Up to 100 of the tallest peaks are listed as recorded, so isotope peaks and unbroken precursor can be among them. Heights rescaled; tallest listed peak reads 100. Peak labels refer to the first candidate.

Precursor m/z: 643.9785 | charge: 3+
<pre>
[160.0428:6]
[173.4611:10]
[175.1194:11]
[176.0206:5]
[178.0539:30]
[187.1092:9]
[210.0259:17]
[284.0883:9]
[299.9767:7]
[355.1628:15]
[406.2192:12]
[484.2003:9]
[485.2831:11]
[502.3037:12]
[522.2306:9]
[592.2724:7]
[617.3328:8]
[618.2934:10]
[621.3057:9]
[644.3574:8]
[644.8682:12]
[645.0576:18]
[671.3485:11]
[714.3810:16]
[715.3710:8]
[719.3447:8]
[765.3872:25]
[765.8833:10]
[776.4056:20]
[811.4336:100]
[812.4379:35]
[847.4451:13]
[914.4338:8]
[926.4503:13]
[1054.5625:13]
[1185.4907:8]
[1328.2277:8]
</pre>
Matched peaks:
y1	175.12
b3-H2O	284.09
y7++	406.22
b5-H2O	484.20
y4	502.30
y5	617.33
y12++	671.35
y6	714.38
y14++	765.39
y14++ 13C	765.88
y7	811.43
y7 13C	812.44
y8	926.45
y9	1054.56
Interpretation: EGDVTSGMVKDPPDVLDR
Conf.: very strong, 99%
Close rivals: none in contention
Modified residues: none
Theoretical neutral mass: 1928.9150 Da
Mass error: -0.7 ppm
Bonds covered: 9 of 17
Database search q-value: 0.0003
Protein match: Zinc finger RNA-binding protein (ZFR, Q96KR1)
Species: Homo sapiens

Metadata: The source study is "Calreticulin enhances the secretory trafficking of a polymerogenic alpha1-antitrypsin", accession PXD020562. The sample under study is from Homo sapiens. Experimental condition: strain: Huh7.5; material: hepatoma cells; treatment: transfected with eYFP-ATZ; extract: GFP-Trap pull-down of eYFP-ATZ. The peptides come from proteins digested with trypsin. Precursor fragmentation: HCD.